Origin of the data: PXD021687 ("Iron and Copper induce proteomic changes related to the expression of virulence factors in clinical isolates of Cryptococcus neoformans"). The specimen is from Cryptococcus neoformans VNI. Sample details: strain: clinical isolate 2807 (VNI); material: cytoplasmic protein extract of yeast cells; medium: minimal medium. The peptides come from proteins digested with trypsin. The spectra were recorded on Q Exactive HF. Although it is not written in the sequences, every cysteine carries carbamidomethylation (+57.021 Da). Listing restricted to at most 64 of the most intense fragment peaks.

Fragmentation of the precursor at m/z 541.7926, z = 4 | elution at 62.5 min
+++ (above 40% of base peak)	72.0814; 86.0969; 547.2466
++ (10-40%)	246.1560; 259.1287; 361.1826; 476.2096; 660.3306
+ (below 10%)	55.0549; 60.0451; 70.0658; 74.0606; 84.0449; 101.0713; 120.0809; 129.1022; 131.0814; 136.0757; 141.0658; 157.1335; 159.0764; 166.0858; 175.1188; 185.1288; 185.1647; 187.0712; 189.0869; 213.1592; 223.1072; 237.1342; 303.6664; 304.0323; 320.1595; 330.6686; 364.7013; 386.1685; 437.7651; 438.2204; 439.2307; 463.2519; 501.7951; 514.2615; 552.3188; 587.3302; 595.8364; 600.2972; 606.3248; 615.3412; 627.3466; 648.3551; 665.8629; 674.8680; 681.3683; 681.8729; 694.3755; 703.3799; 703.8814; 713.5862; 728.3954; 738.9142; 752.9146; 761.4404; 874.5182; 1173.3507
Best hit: SGHRPLLIQTSGTGVLADDAR
Reliability: confident, 99%
Elemental formula: C91H154N30O31 | Calculated monoisotopic mass: 2163.1396 Da | Precursor mass error: +0.8 ppm | Explained intensity: 85% | Backbone bonds with an ion: 15 of 20 | Species: Cryptococcus neoformans | Stretches of unproven order: S1-R4, P5-L6, G12-T13
Fragment annotation: a_1 at 60.0451, Imm-P at 70.0658, Imm-V at 72.0814, Imm-T at 74.0606, Imm-Q-NH3 at 84.0449, Imm-L/I at 86.0969, Imm-Q at 101.0713, internal GT-CO at 131.0814, internal GT-H2O at 141.0658, internal LA-CO at 157.1335, internal GT at 159.0764, y_1 at 175.1188, internal LA at 185.1288, internal VL-CO at 185.1647, internal AD at 187.0712, internal TS at 189.0869, internal VL at 213.1592, y_2 at 246.1560, y_6^2 at 330.6686, y_3 at 361.1826, b_8^2 at 437.7651, b_4 at 438.2204, y_4 at 476.2096, b_9^2 at 501.7951, y_5 at 547.2466, b_10^2 at 552.3188, b_11^2 at 595.8364, b_12-H2O^2 at 615.3412, b_6 at 648.3551, y_6 at 660.3306, b_13-H2O^2 at 665.8629, b_13^2 at 674.8680, b_14-H2O^2 at 694.3755, b_14^2 at 703.3799, b_14^2 isotope at 703.8814, b_15^2 at 752.9146, b_7 at 761.4404, b_8 at 874.5182